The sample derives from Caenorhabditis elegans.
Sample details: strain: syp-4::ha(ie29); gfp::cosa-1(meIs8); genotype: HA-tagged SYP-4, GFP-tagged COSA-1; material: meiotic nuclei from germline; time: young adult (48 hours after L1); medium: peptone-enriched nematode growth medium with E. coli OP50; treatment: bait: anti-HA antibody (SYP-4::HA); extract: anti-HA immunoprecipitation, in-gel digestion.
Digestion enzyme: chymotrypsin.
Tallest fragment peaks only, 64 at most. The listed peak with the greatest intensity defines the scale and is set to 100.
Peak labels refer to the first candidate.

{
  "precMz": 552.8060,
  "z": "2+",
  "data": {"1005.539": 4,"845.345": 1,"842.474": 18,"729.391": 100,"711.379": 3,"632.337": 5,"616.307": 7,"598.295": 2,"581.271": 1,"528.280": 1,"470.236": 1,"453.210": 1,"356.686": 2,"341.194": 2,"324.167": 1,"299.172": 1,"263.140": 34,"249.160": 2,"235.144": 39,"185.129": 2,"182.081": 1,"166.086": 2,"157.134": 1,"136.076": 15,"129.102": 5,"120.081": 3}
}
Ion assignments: 632.337: y5, 729.391: y6, 842.474: y7, 1005.539: y8, 263.140: b2, 528.280: y4-NH3, 711.379: y6-H2O, 356.686: y6-NH3²⁺, 235.144: a2, 341.194: int PSR, 470.236: int PSRE, 598.295: int PSREQ, 136.076: Imm-Y
Possible peptides:
1. VYIPSREQL: 99%
PTMs: none
Calculated mass: 1103.5975 Da
Precursor mass error: -0.1 ppm
Intensity explained: 89%
Backbone bonds with an ion: 4 of 8
Species: Caenorhabditis elegans
Observed mass: 1103.597 Da
Residues the ladder does not order: S5-L9